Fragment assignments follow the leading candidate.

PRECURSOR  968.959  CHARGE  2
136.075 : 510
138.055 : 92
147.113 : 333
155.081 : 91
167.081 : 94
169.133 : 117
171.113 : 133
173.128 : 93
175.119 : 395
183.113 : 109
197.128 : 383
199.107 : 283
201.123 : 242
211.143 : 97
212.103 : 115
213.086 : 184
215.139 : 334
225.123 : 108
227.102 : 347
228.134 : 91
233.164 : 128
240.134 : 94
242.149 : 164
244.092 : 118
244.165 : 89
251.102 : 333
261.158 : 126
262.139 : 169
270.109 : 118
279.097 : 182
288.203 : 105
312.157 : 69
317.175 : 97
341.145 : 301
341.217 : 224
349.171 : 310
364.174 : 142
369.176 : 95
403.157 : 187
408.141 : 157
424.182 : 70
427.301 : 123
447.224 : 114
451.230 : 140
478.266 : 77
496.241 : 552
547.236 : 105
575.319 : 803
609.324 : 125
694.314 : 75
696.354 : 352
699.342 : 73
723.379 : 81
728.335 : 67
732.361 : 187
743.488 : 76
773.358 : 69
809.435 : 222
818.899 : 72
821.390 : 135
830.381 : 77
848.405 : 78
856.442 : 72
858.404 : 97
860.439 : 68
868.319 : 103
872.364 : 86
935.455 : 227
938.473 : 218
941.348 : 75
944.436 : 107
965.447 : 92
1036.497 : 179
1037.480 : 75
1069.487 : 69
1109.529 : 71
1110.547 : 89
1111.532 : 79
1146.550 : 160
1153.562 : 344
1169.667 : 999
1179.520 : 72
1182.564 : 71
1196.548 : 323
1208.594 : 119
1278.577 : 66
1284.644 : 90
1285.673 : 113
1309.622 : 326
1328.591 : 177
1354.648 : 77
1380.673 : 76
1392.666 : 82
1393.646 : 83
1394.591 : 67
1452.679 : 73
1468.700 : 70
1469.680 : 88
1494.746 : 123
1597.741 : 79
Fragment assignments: 496.24: y4; 696.35: y6; 1153.56: y10; 215.14: a2; 147.11: y1; 349.17: y3; 341.15: int PEN; 809.44: y7; 938.47: y8; 403.16: int NSNS; 1328.59: b12; 262.14: y2; 609.32: y5; 225.12: b2-H2O; 1597.74: y14; 1354.65: y12; 1468.70: y13
Match: ELPENSNSQELSIFSDK
Probability correct: 99%
Elemental formula: C82H129N21O33; Calculated monoisotopic mass: 1935.9062 Da; Explained intensity: 24%; Cleavages seen: 12 of 16; From protein: Amine oxidase (A0A3Q0KCT0); Organism: Schistosoma mansoni; Residues whose order the peaks leave open: E1-P3, S6-N7, S8-Q9

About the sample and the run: The biological source of the sample is Schistosoma mansoni. Conditions of this sample: material: male posterior third (back end); time: adult, 45 days after mouse infection; sex: male. Protease: trypsin.